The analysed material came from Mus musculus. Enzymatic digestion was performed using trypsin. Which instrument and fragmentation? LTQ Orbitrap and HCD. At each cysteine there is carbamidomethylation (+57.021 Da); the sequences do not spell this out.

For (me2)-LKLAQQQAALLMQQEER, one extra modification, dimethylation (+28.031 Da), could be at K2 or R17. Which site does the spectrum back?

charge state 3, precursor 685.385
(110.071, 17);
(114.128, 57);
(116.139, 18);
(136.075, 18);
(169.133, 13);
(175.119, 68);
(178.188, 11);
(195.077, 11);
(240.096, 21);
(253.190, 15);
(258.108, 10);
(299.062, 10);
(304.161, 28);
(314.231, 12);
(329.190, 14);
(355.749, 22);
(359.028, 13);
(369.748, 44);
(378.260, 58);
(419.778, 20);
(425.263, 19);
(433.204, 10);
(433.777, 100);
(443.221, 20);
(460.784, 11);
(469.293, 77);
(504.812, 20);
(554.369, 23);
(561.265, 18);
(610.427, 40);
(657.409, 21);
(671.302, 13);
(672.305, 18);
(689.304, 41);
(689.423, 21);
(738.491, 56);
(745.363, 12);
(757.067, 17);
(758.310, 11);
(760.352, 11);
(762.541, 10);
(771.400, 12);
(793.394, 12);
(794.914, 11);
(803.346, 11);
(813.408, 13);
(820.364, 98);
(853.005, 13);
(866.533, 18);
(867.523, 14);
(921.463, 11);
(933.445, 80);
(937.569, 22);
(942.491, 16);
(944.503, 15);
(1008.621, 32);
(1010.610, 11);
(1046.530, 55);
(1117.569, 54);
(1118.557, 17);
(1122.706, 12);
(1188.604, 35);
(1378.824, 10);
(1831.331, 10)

So it is K2: (me2)-LK(me2)LAQQQAALLMQQEER. b7++ at 433.777, y6 at 820.364 and y7 at 933.445 can be explained by K2 but not by R17.

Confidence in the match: fairly high
Fragment assignments: 114.128 = a1, 175.119 = y1, 240.096 = internal-QE-H2O, 258.108 = internal-QE, 304.161 = y2, 369.748 = b6++, 425.263 = b7-NH3++, 433.204 = y3, 433.777 = b7++, 460.784 = b8-NH3++, 469.293 = b8++, 504.812 = b9++, 561.265 = y4, 610.427 = b5, 671.302 = y5-H2O, 672.305 = y5-NH3, 738.491 = b6, 803.346 = y6-NH3, 813.408 = y14-H2O++, 820.364 = y6, 866.533 = b7, 933.445 = y7, 937.569 = b8, 1008.621 = b9, 1046.530 = y8, 1117.569 = y9, 1188.604 = y10